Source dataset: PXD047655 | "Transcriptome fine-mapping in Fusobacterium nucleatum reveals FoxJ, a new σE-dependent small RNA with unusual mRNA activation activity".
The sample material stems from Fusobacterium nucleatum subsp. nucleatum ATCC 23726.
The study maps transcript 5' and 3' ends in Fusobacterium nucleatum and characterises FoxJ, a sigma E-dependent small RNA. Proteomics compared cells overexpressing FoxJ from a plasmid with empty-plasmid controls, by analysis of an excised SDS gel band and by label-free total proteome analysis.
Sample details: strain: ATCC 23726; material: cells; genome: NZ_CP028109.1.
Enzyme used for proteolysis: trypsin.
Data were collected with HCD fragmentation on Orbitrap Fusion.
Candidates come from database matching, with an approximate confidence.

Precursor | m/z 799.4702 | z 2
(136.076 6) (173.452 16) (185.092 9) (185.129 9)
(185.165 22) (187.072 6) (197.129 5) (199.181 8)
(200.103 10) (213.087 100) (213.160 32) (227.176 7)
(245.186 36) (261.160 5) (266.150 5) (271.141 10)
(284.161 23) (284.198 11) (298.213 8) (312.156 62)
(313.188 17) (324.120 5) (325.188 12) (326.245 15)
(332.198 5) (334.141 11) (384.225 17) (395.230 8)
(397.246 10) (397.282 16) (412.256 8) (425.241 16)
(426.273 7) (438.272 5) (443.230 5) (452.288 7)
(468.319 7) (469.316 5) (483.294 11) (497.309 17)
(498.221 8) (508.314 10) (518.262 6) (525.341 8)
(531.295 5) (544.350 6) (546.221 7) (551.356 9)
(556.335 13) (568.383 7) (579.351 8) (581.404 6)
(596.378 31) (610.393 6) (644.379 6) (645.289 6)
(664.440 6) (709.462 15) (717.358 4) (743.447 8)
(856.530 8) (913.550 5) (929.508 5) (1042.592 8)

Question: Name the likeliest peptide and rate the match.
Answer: VLLAQALFGEPDVLL (confidence 0.90)

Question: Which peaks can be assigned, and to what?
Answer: 185.165: a2; 213.160: b2; 227.176: y2-H2O; 245.186: y2; 271.141: internal-AQA; 298.213: internal-LLA; 312.156: internal-PDV; 313.188: internal-LAQ; 326.245: b3; 332.198: internal-ALF; 334.141: internal-FGE; 384.225: internal-LAQA; 397.282: b4; 425.241: internal-PDVL; 426.273: internal-LLAQ; 508.314: b5-NH3; 525.341: b5; 556.335: y5; 568.383: a6; 579.351: b6-NH3; 596.378: b6; 709.462: b7; 856.530: b8; 913.550: b9; 1042.592: b10